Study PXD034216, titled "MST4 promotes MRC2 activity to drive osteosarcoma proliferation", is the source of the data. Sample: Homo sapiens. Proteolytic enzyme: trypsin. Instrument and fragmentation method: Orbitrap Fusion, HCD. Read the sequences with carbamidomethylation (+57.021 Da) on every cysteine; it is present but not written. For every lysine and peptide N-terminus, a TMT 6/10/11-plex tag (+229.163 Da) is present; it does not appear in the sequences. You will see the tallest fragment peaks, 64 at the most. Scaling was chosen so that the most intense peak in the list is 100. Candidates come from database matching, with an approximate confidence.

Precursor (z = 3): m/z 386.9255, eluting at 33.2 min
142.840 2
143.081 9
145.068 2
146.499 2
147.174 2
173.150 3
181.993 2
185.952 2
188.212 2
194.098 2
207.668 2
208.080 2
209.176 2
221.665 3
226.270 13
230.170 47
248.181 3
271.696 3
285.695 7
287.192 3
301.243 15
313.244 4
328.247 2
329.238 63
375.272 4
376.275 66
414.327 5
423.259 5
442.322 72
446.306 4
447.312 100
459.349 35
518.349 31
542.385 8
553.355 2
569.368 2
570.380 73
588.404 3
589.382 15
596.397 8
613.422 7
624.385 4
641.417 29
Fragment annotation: y1 +K = 376.275; y2 +A = 447.312; y3 +A = 518.349; y4 +A = 589.382; b1 +V = 329.238; b2 +L = 442.322; b3 +Q = 570.380; b4 +A = 641.417; b3-NH3 = 553.355; b4-NH3 = 624.385; a1 = 301.243; a2 = 414.327; a3 = 542.385; a4 = 613.422; AA internal = 143.081; intact tag = 230.170
Leading candidate: VLQAAAK
Match probability: 0.99
Modifications: only the fixed ones
Calculated monoisotopic mass: 1157.7538 Da
Error: +0.8 ppm
Cleavages seen: 6 of 6
Protein: V-type proton ATPase 116 kDa subunit a 1 (ATP6V0A1, Q93050)
Protein positions: 282-288
Measured neutral mass: 1157.755 Da